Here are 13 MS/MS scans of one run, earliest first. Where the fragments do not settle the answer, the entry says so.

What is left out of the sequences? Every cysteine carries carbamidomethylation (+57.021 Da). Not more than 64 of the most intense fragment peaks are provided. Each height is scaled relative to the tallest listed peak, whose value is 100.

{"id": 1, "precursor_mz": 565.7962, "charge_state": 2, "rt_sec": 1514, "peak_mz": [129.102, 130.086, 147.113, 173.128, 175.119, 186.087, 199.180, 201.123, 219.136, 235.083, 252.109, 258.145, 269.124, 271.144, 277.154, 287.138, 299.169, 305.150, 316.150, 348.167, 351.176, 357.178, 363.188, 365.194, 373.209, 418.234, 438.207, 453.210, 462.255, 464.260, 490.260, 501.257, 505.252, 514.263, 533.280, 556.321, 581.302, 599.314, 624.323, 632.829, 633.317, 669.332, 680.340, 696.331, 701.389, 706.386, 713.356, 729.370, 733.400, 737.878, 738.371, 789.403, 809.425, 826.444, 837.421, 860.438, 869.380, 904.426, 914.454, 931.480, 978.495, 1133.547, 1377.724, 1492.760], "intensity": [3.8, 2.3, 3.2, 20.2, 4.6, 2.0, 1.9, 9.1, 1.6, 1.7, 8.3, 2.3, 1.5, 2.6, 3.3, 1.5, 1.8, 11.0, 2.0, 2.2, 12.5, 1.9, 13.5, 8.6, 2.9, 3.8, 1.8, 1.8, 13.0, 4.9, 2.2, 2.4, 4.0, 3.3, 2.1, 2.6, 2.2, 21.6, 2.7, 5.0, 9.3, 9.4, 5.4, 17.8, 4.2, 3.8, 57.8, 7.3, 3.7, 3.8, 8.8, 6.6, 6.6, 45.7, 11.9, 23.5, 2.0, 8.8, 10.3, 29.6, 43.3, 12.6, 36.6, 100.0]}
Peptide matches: {"(fo)-YLINHVSEK": "85%"}
Protein's organism: Chlamydomonas reinhardtii
Ion assignments: 713.356 is y6, 826.444 is y7, 599.314 is y5, 696.331 is y6-NH3, 363.188 is y3, 462.255 is y4, 351.176 is internal NHV, 837.421 is b7-H2O, 305.150 is b2, 669.332 is b5, 365.194 is internal INH, 809.425 is y7-NH3, 464.260 is internal INHV, 129.102 is y1-H2O, 418.234 is b3, 277.154 is a2, 514.263 is b4-H2O, 147.113 is y1, 258.145 is y2-H2O, 130.086 is y1-NH3, 581.302 is y5-H2O, 316.150 is internal VSE, 357.178 is y6^2, 438.207 is internal NHVS, 453.210 is internal HVSE, 287.138 is b2-H2O

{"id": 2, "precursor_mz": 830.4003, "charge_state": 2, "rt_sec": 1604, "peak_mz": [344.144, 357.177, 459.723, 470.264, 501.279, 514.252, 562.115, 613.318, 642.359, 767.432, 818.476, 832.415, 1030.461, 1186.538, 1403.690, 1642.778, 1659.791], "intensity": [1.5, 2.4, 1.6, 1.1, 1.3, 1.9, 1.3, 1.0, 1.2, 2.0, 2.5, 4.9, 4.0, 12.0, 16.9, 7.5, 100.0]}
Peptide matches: {"(fo)-LDSIGVENTEENRR": "40%"}
Ion assignments: 1659.791 is precursor, 1403.690 is y12, 1186.538 is y10-NH3, 1030.461 is y8-NH3, 514.252 is b5, 459.723 is y7^2, 344.144 is b3, 613.318 is b6

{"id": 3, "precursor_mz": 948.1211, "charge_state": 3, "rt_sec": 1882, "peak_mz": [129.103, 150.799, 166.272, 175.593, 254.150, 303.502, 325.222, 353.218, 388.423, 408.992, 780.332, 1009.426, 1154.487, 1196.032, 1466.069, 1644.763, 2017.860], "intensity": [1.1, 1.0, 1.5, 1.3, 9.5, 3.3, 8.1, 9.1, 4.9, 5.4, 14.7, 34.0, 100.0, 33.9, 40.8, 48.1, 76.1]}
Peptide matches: {"VPGVVATTVGYTGGADKNPNYDSVCSGR isolated at M+1": "60%"}
Ion assignments: 1154.487 is y10, 2017.860 is y19, 1009.426 is y19^2, 780.332 is y7, 254.150 is b3, 353.218 is b4, 325.222 is a4

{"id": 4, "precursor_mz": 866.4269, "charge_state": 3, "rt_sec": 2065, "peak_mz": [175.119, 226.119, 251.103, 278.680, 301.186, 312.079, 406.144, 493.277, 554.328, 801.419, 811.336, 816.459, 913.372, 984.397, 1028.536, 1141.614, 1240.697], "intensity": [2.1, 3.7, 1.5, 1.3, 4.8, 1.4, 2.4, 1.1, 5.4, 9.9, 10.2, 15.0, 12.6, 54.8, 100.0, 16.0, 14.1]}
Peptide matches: {"SESHESGAGAAPQFVIPDADKEVVR isolated at M+1": "90%"}
Protein's organism: Chlamydomonas reinhardtii
Ion assignments: 1028.536 is y9, 984.397 is b11, 1141.614 is y10, 816.459 is y7, 1240.697 is y11, 913.372 is b10, 226.119 is internal PQ, 175.119 is y1

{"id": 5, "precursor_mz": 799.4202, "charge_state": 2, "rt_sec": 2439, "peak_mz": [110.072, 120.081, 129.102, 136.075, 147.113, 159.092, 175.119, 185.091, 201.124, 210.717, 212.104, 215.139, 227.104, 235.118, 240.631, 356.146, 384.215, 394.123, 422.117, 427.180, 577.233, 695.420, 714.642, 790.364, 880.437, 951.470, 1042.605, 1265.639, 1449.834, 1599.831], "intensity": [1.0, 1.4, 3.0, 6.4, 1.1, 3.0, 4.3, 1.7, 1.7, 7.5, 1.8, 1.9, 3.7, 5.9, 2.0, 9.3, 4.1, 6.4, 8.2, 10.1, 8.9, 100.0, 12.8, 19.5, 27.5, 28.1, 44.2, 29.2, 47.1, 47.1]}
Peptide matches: {"(fo)-TPEAEPHLPPALAAR": "35%"}
Ion assignments: 695.420 is y7, 1042.605 is y10, 427.180 is b4, 356.146 is b3, 175.119 is y1, 227.104 is b2, 110.072 is immonium H

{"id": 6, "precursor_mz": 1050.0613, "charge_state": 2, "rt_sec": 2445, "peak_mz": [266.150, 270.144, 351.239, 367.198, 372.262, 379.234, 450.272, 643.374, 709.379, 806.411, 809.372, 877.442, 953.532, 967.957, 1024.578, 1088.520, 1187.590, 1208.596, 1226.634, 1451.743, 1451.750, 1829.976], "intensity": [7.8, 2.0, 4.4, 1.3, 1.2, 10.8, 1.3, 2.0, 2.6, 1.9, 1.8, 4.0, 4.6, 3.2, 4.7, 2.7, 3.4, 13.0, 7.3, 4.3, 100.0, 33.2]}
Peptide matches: {"(fo)-GLAPPALPQSDAPNVAAEKPK": "35%"}
Ion assignments: 1451.750 is y14, 1829.976 is y18, 379.234 is internal LAPP, 266.150 is internal APP, 1226.634 is y12, 1024.578 is y10, 953.532 is y9, 643.374 is y6, 270.144 is b3, 367.198 is b4, 372.262 is y3

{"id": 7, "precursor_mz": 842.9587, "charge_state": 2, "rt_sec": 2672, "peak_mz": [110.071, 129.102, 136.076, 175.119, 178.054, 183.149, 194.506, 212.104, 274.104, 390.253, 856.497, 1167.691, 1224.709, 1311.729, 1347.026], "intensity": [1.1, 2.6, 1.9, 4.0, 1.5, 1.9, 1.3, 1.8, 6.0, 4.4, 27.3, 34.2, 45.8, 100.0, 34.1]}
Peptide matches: {"ASDVSGPITGAAAVALQR isolated at M+1": "90%"}
Protein's organism: Chlamydomonas reinhardtii
Ion assignments: 1311.729 is y14, 1224.709 is y13, 1167.691 is y12, 856.497 is y9, 274.104 is b3, 175.119 is y1

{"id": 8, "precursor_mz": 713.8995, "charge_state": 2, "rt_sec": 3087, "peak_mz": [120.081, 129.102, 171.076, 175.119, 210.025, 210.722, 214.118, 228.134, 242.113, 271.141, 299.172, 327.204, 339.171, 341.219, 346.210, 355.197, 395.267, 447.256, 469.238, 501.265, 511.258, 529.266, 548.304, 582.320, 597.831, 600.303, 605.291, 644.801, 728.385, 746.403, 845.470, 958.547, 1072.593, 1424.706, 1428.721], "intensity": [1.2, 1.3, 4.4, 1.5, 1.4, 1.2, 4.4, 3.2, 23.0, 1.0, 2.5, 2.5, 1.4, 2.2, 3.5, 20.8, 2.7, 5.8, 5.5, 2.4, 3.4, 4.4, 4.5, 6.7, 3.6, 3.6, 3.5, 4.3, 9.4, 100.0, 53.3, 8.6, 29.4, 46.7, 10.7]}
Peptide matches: {"(fo)-AAALNIVPTTTGAAK": "85%"}
Ion assignments: 746.403 is y8, 845.470 is y9, 1072.593 is y11, 242.113 is b3, 355.197 is b4, 728.385 is y8-H2O, 958.547 is y10, 582.320 is b6, 447.256 is y5, 469.238 is b5, 548.304 is y6, 214.118 is a3, 171.076 is b2, 346.210 is y4, 228.134 is internal LN, 299.172 is internal ALN, 327.204 is a4, 341.219 is internal LNI, 129.102 is y1-H2O

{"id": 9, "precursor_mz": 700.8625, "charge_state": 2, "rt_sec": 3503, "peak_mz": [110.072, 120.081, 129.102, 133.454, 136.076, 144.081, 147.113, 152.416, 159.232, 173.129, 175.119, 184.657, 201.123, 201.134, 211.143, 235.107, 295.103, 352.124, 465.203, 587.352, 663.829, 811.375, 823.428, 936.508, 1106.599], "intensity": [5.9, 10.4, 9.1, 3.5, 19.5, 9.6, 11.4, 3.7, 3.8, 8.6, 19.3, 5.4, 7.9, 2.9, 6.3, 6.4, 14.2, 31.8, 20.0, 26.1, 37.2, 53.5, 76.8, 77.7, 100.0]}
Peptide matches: {"(fo)-EHGLIFLETSAR": "40%"}
Ion assignments: 1106.599 is y10, 936.508 is y8, 823.428 is y7, 352.124 is b3, 465.203 is b4, 175.119 is y1, 295.103 is b2, 120.081 is immonium F, 110.072 is immonium H

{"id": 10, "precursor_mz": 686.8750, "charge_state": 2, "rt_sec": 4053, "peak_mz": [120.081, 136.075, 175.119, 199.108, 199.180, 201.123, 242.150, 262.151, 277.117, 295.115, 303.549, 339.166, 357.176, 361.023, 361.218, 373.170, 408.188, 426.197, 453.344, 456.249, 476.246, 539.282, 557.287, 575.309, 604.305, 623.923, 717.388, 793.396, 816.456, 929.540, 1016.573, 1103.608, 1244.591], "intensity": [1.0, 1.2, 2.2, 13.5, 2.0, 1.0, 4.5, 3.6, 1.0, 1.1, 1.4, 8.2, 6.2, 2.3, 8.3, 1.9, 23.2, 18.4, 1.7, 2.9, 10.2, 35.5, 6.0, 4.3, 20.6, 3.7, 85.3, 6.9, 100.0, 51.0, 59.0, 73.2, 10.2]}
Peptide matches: {"(fo)-VAASSLVLQDVSR": "90%"}
Protein's organism: Chlamydomonas reinhardtii
Ion assignments: 816.456 is y7, 717.388 is y6, 1103.608 is y10, 1016.573 is y9, 929.540 is y8, 539.282 is b6-H2O, 604.305 is y5, 426.197 is b5-H2O, 199.108 is b2, 476.246 is y4, 361.218 is y3, 339.166 is b4-H2O, 357.176 is b4, 557.287 is b6, 242.150 is a3, 262.151 is y2, 175.119 is y1, 201.123 is internal SL

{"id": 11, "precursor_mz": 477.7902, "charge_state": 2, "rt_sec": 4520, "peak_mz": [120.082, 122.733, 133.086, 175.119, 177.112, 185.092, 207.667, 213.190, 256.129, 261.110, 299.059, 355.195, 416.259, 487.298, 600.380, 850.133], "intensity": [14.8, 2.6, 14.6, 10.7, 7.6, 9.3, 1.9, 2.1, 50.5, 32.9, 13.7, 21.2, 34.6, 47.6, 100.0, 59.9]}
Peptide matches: {"(fo)-GVAVLAGALR": "85%"}
Protein's organism: Chlamydomonas reinhardtii
Ion assignments: 600.380 is y6, 256.129 is b3, 487.298 is y5, 416.259 is y4, 355.195 is b4, 175.119 is y1, 185.092 is b2

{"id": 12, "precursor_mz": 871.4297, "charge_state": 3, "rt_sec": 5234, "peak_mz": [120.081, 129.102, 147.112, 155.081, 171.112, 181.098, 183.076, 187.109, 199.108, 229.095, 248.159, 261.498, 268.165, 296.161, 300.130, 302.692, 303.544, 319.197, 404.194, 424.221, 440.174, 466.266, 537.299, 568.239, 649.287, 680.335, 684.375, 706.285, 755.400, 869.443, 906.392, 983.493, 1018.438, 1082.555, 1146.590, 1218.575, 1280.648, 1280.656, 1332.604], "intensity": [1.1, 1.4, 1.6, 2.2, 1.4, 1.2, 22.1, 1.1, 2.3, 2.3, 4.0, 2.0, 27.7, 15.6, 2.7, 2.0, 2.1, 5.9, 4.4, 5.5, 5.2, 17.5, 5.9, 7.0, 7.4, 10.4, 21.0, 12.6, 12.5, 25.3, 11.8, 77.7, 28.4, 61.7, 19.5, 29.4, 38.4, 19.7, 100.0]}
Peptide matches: {"(fo)-GPIQNLDDHLSNPTVNNAFAFATK": "85%"}
Ion assignments: 1332.604 is b12, 983.493 is y9, 1082.555 is y10, 1218.575 is b11, 268.165 is a3, 869.443 is y8, 183.076 is b2, 684.375 is y6, 1280.656 is y12, 466.266 is y4, 296.161 is b3, 755.400 is y7, 319.197 is y3, 537.299 is y5, 424.221 is b4, 404.194 is internal NAFA, 248.159 is y2, 300.130 is internal NNA, 229.095 is internal NN, 199.108 is internal PT, 155.081 is a2, 147.112 is y1, 171.112 is internal PT-CO, 129.102 is y1-H2O, 181.098 is internal PT-H2O, 120.081 is immonium F

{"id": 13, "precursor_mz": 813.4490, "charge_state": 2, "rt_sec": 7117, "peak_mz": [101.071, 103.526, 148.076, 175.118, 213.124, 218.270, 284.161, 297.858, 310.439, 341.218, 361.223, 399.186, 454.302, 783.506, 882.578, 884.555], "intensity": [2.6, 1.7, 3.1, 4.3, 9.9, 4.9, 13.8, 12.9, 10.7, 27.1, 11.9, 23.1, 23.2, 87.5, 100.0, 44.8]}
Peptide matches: {"(fo)-LAADVMDVPTLIIAR": "40%"}
Ion assignments: 882.578 is y8, 783.506 is y7, 399.186 is b4, 284.161 is b3, 213.124 is b2, 175.118 is y1

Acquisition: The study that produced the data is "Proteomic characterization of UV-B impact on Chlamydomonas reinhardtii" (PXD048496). The biological material was derived from Chlamydomonas reinhardtii. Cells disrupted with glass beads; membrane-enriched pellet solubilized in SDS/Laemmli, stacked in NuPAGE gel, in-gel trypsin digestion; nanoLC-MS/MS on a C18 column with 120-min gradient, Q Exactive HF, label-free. Conditions of this sample: material: cells, membrane-enriched pellet; treatment: UV-B; time: 16 h; medium: High Salt Medium. Peptides were generated by digestion with trypsin. The instrument used was Q Exactive HF.